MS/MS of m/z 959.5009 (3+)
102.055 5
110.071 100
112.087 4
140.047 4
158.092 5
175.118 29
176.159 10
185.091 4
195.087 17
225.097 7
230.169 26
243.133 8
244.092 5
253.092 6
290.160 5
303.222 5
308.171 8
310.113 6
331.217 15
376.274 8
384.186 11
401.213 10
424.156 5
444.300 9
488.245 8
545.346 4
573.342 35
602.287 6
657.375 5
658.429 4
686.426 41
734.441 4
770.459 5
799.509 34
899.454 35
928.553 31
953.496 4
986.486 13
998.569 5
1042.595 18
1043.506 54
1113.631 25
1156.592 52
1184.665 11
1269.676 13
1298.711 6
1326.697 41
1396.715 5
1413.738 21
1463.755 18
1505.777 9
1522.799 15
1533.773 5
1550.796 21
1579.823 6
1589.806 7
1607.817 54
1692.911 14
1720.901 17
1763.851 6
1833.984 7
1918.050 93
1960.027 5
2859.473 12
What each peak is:
175.118 → y1 +R
401.213 → y3 +PE
488.245 → y4 +S
602.287 → y5 +N
899.454 → y8 +PSL
986.486 → y9 +S
1043.506 → y10 +G
1156.592 → y11 +L
1269.676 → y12 +I
1326.697 → y13 +G
1463.755 → y14 +H
1763.851 → y17 +AND
331.217 → b1 +(tmt)-T
444.300 → b2 +L
573.342 → b3 +E
686.426 → b4 +I
799.509 → b5 +L
928.553 → b6 +E
1042.595 → b7 +N
1113.631 → b8 +A
1184.665 → b9 +A
1298.711 → b10 +N
1413.738 → b11 +D
1550.796 → b12 +H
1607.817 → b13 +G
1720.901 → b14 +I
1833.984 → b15 +L
158.092 → y1-NH3
384.186 → y3-NH3
1396.715 → b11-NH3
1533.773 → b12-NH3
1589.806 → b13-H2O
1960.027 → b17-H2O
303.222 → a1
545.346 → a3
658.429 → a4
1522.799 → a12
1579.823 → a13
1692.911 → a14
953.496 → precursor-H2O+++
185.091 → SP internal
195.087 → HG internal
225.097 → DH-CO internal
243.133 → LE internal
244.092 → EN internal
253.092 → DH internal
308.171 → HGI internal
310.113 → DHG internal
424.156 → NDHG internal
102.055 → immonium E
110.071 → immonium H
112.087 → immonium R-NH3
230.169 → tag ion
Likeliest peptide: (tmt)-TLEILENAANDHGILGSPSLNSPER (confidence 0.99)
Modifications: a TMT 6/10/11-plex tag on the N-terminus
Formula: C120[13C]4H203N34[15N]O43
Monoisotopic mass: 2875.4879 Da
Error: -2.4 ppm
Explained intensity: 85%
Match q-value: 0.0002
Protein's organism: Nematostella vectensis

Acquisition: Material from Nematostella vectensis was analysed. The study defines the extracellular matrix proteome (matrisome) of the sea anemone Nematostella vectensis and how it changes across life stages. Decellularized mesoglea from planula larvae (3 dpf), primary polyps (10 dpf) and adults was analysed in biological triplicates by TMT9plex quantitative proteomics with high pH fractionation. Sample details: material: decellularized mesoglea (extracellular matrix). Enzyme: trypsin. Measurements were performed with Q Exactive as the instrument.